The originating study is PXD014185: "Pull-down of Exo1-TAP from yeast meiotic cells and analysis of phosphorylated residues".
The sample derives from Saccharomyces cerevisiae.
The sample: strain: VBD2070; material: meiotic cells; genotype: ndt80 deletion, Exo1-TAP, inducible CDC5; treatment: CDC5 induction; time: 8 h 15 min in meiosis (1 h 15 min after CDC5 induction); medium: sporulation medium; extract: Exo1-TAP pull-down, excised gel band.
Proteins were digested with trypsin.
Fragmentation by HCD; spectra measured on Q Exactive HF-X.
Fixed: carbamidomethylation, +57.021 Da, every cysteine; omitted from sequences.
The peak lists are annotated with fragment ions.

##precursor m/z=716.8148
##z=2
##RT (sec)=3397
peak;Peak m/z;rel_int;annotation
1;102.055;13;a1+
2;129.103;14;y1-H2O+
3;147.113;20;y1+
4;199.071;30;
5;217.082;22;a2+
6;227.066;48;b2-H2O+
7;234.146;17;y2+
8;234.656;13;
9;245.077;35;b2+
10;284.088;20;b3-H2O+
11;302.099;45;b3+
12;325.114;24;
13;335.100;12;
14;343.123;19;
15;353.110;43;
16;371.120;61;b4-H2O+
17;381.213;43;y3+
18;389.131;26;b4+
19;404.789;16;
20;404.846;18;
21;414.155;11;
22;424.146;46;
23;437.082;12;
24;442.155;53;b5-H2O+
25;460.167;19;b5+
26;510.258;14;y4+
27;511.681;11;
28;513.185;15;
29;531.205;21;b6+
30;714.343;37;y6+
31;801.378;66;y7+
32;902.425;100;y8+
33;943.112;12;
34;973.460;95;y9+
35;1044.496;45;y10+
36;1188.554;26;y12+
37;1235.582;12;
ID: [+42.0106]-SDGSAATSGFEFSK (90%)
Modifications: acetylation on the N-terminus; Formula: C61H89N15O25; Error: -0.2 ppm; Intensity explained: 74%; Bonds covered: 11 of 13; Source protein: 26S proteasome regulatory subunit RPN1 (RPN1, P38764); Organism: Saccharomyces cerevisiae; Neutral mass: 1431.615 Da